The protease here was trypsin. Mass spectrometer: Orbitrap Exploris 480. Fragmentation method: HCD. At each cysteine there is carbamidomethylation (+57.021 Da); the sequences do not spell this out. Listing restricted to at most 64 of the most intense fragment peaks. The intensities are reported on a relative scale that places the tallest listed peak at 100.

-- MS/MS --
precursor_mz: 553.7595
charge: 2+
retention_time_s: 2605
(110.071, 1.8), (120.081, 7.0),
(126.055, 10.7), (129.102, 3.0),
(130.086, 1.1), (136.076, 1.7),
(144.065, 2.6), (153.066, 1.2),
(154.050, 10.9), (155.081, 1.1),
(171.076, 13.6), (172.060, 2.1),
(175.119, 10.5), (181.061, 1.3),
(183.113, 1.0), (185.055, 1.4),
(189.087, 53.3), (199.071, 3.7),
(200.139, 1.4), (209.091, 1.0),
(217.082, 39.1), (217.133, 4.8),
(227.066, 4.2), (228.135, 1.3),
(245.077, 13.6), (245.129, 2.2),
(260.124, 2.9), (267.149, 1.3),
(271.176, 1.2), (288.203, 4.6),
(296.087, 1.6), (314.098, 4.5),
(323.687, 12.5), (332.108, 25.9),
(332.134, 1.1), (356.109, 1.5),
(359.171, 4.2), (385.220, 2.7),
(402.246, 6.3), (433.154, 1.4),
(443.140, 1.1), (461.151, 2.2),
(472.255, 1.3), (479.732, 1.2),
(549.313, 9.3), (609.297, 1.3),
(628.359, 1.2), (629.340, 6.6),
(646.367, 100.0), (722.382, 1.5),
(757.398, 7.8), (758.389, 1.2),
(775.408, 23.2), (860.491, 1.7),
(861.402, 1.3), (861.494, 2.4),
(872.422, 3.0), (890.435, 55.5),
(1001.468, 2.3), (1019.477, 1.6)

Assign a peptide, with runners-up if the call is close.
SEDEPFNLR
Confidence: secure

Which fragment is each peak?
imm F	120.08
y1	175.12
a2	189.09
b2-H2O	199.07
int(NL-CO)	200.14
b2	217.08
int(PF-CO)	217.13
int(ED-H2O)	227.07
int(NL)	228.14
int(ED)	245.08
int(PF)	245.13
y2-NH3	271.18
y2	288.20
b3-H2O	314.10
y5 2+	323.69
b3	332.11
int(PFN)	359.17
y3-NH3	385.22
y3	402.25
a4	433.15
b4-H2O	443.14
b4	461.15
int(PFNL)	472.26
y4	549.31
y5-NH3	629.34
y5	646.37
y6-H2O	757.40
y6-NH3	758.39
y6	775.41
y7-H2O	872.42
y7	890.44
y8-H2O	1001.47
y8	1019.48

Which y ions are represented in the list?
y1, y2, y3, y4, y5, y6, y7 and y8.

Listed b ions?
b2, b3 and b4.

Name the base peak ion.
mz=646.367; ion=y5; description=the last 5 residues (PFNLR), charge 1+

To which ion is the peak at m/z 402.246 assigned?
The ion y3 gives the peak at m/z 402.246; it corresponds to the last 3 residues (NLR), charge 1+.